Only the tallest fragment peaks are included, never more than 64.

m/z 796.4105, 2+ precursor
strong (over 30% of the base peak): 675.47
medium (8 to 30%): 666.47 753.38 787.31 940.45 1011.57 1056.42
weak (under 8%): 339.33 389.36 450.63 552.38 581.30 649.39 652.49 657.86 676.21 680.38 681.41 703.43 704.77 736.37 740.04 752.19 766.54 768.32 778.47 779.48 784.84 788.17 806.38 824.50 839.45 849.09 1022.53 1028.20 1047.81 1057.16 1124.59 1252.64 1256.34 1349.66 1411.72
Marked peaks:
* 675.47 = y(12)(2+)
* 753.38 = b(7)
* 940.45 = y(8)
* 1011.57 = y(9)
* 787.31 = parent-H2O(2+)
* 666.47 = y(12)-H2O(2+)
* 768.32 = y(6)
* 839.45 = y(7)
* 1124.59 = y(10)
* 552.38 = y(4)
* 581.30 = b(5)
* 1411.72 = b(13)
* 736.37 = b(7)-NH3
* 824.50 = b(8)
* 1022.53 = b(10)-H2O
Rank 1: LEPQIATASEYAHR[Label:13C(6)] (prob. 99%)
Calculated mass: 1590.8097 Da | Explained intensity: 70% | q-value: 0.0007 | Taxon: Mus musculus | Order not shown by the fragments: L1-E2, P3-Q4, S9-E10, Y11-H13

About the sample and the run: Taxon: Mus musculus. Sample details: strain: TtT/GF; material: cultured cells; silac mix: vehicle (light) and TGFβ (heavy); fraction: fraction 9. Protease used: trypsin. Data were collected on LTQ Orbitrap. Low-resolution MS/MS; allow 0.5 m/z on fragment masses.